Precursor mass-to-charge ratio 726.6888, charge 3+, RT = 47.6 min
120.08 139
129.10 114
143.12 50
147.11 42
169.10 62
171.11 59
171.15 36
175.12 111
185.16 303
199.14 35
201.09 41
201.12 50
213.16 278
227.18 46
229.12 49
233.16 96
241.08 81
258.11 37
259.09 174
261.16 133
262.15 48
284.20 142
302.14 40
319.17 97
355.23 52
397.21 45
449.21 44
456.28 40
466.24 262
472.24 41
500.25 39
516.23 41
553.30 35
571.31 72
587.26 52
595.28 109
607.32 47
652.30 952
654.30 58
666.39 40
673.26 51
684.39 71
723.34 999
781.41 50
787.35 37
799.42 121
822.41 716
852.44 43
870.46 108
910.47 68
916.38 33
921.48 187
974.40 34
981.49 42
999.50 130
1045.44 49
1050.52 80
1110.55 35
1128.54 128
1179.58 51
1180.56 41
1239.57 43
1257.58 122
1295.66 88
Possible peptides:
* VLAATDLDAEEEVVAGEFGSR (firm)
Theoretical neutral mass: 2177.0488 Da
Bonds covered: 19 of 20
Protein's organism: Homo sapiens
Residues whose order the peaks leave open: V1-L2
Matched peaks: immonium F (120.08), int VA-28 (143.12), int VA (171.11), int VV-28 (171.15), y1 (175.12), a2 (185.16), int VV (199.14), int AE (201.09), int DL-28 (201.12), b2 (213.16), int DL (229.12), int EE-18 (241.08), int AGE (258.11), int EE (259.09), y2 (262.15), b3 (284.20), y3-17 (302.14), y3 (319.17), b4 (355.23), y4-17 (449.21), b5 (456.28), y4 (466.24), b6-18 (553.30), b6 (571.31), y5 (595.28), y6 (652.30), b7-18 (666.39), b7 (684.39), y7 (723.34), b8-18 (781.41), b8 (799.42), y8 (822.41), b9-18 (852.44), b9 (870.46), y9 (921.48), b10-18 (981.49), b10 (999.50), y10 (1050.52), b11 (1128.54), b12-18 (1239.57), b12 (1257.58)

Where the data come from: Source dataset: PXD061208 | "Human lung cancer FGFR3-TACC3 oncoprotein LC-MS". Sample species: Homo sapiens. Digestion was done with trypsin. Data were collected with HCD fragmentation on Orbitrap Exploris 480.